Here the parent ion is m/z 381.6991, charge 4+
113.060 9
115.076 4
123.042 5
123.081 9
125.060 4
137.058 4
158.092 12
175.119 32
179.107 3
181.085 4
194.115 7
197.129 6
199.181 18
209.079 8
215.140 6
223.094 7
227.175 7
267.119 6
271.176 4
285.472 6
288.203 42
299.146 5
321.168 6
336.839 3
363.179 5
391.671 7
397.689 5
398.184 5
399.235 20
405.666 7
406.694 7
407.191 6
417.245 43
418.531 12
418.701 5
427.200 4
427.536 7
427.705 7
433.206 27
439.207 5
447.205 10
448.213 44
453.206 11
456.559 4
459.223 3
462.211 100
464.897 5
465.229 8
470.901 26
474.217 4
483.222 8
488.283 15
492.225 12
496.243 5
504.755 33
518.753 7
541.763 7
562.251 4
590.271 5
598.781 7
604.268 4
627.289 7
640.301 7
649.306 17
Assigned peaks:
417.245 y3+
288.203 y2+
175.119 y1+
399.235 y3-H2O+
199.181 a2+
649.306 y11++
488.283 y4+
158.092 y1-NH3+
492.225 y8++
483.222 y8-H2O++
227.175 b2+
598.781 y10++
640.301 y11-H2O++
541.763 y9++
590.271 y10-NH3++
271.176 y2-NH3+
ID: LITNVESQLAEIR with a calcium ion in place of two protons (+37.947 Da); the site is not settled
Match confidence: 90%
Observed mass: 1522.767 Da

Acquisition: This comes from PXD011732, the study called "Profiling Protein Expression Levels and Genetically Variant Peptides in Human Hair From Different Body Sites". The biological material was derived from Homo sapiens. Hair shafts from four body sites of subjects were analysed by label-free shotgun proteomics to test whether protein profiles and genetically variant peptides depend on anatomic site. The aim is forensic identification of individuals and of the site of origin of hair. The proteins were cleaved with trypsin. Instrument: Q Exactive, HCD.